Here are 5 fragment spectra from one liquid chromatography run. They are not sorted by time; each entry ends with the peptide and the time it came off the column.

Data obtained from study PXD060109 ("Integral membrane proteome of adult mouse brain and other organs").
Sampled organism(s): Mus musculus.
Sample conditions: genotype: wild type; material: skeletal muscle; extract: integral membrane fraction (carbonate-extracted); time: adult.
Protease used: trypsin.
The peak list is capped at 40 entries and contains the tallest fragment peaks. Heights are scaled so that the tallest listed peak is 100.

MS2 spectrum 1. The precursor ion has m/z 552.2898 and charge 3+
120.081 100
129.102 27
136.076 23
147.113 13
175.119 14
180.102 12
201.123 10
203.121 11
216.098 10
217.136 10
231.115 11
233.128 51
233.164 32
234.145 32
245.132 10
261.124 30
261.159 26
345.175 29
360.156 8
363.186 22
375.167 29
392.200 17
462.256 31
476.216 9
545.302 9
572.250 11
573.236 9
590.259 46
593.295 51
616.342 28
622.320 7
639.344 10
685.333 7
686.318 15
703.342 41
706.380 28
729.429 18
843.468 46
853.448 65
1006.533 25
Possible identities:
  LM(ox)NTNLVFIMVESK - confident, 99%
Matched peaks: 147.11 -> y1; 234.15 -> y2; 363.19 -> y3; 462.26 -> y4; 593.30 -> y5; 706.38 -> y6; 853.45 -> y7; 261.12 -> b2; 375.17 -> b3; 476.22 -> b4; 590.26 -> b5; 703.34 -> b6; 129.10 -> y1-H2O; 345.18 -> y3-H2O; 572.25 -> b5-H2O; 573.24 -> b5-NH3; 639.34 -> b6-CH4SO; 685.33 -> b6-H2O; 686.32 -> b6-NH3; 233.13 -> a2; 203.12 -> internal MV-CO; 216.10 -> internal NT; 217.14 -> internal IM-CO; 231.12 -> internal MV; 233.16 -> internal FI-CO; 245.13 -> internal IM; 261.16 -> internal FI; 360.16 -> internal MVE; 392.20 -> internal FIM; 120.08 -> F immonium
RT (min): 125.2

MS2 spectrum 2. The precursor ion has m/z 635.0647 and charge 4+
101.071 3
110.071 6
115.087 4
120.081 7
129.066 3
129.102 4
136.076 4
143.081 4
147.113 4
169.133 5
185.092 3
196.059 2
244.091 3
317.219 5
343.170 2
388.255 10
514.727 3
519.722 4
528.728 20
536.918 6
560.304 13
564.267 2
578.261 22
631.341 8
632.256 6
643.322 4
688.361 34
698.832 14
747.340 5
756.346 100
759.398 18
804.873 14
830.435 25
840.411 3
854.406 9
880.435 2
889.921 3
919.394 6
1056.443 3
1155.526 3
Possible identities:
  RADSSDWTHVLQDPVAAGAGDAGLK - confident, 99%
Matched peaks: 147.11 -> y1; 317.22 -> y3; 388.26 -> y4; 560.30 -> y6; 631.34 -> y7; 688.36 -> y8; 759.40 -> y9; 830.44 -> y10; 343.17 -> b3; 919.39 -> b8; 1056.44 -> b9; 528.73 -> b9++; 1155.53 -> b10; 578.26 -> b10++; 698.83 -> b12++; 756.35 -> b13++; 804.87 -> b14++; 536.92 -> b14+++; 854.41 -> b15++; 889.92 -> b16++; 129.10 -> y1-H2O; 519.72 -> b9-H2O++; 747.34 -> b13-H2O++; 115.09 -> internal AA-CO; 129.07 -> internal AG; 143.08 -> internal AA; 244.09 -> internal QD; 101.07 -> Q immonium; 110.07 -> H immonium
RT (min): 108.2

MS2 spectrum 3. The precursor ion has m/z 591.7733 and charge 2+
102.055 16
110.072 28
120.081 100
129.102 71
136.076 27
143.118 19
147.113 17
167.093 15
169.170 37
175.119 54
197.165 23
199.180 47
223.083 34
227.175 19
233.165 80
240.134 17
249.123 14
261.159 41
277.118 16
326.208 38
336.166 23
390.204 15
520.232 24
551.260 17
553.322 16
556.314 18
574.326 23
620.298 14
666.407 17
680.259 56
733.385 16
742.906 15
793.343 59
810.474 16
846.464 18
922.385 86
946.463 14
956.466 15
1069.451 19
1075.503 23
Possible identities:
  LFELC(cam)C(cam)ANR - confident, 99%
Matched peaks: 175.12 -> y1; 520.23 -> y4; 680.26 -> y5; 793.34 -> y6; 922.39 -> y7; 1069.45 -> y8; 261.16 -> b2; 390.20 -> b3; 233.17 -> a2; 249.12 -> internal FE-CO; 277.12 -> internal FE; 102.06 -> E immonium; 120.08 -> F immonium
RT (min): 79.4

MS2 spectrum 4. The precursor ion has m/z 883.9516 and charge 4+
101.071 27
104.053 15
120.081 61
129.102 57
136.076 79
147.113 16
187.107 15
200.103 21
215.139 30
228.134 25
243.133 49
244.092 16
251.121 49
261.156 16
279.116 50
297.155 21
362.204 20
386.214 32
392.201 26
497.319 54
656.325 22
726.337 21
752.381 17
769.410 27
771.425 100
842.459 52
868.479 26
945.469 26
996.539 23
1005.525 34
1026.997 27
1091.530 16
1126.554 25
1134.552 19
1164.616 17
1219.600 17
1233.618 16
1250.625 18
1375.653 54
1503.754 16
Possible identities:
  LEIGQDLVQVSVAQYADTVKPEFYLNSYTNK - confident, 99%
Matched peaks: 147.11 -> y1; 261.16 -> y2; 362.20 -> y3; 726.34 -> y6; 1375.65 -> y11; 1503.75 -> y12; 752.38 -> y12++; 945.47 -> y16++; 1027.00 -> y17++; 1126.55 -> y19++; 1219.60 -> y21++; 243.13 -> b2; 656.33 -> b6; 769.41 -> b7; 868.48 -> b8; 996.54 -> b9; 129.10 -> y1-H2O; 1164.62 -> b11-H2O; 215.14 -> a2; 187.11 -> internal VS; 200.10 -> internal AQ; 228.13 -> internal VQ; 244.09 -> internal QD; 101.07 -> Q immonium; 120.08 -> F immonium; 136.08 -> Y immonium
Looks chimeric with: MFIIDKVDGDVC(cam)SLNEFSITGSTYAPEGEVLK (4+, m/z 884.43): 279.12 -> b2; 392.20 -> b3; 771.43 -> y7; 842.46 -> y8; 1005.53 -> y9; 1134.55 -> b10; 1233.62 -> b11; 1250.63 -> y12
RT (min): 135.7

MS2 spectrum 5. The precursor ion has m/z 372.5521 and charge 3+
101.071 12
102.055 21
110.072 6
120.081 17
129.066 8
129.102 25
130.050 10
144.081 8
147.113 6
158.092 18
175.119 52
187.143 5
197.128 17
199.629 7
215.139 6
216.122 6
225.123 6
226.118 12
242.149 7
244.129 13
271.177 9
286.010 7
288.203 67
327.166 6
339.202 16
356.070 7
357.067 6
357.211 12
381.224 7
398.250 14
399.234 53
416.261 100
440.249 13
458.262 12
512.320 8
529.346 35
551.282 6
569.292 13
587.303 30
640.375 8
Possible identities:
  DKLTELQLR - confident, 99%
Matched peaks: 175.12 -> y1; 288.20 -> y2; 416.26 -> y3; 529.35 -> y4; 244.13 -> b2; 357.21 -> b3; 458.26 -> b4; 587.30 -> b5; 158.09 -> y1-NH3; 271.18 -> y2-NH3; 398.25 -> y3-H2O; 399.23 -> y3-NH3; 512.32 -> y4-NH3; 640.38 -> y5-H2O; 226.12 -> b2-H2O; 339.20 -> b3-H2O; 440.25 -> b4-H2O; 569.29 -> b5-H2O; 187.14 -> internal LT-CO; 197.13 -> internal LT-H2O; 215.14 -> internal LT; 242.15 -> internal LQ; 101.07 -> Q immonium; 102.06 -> E immonium
RT (min): 69.5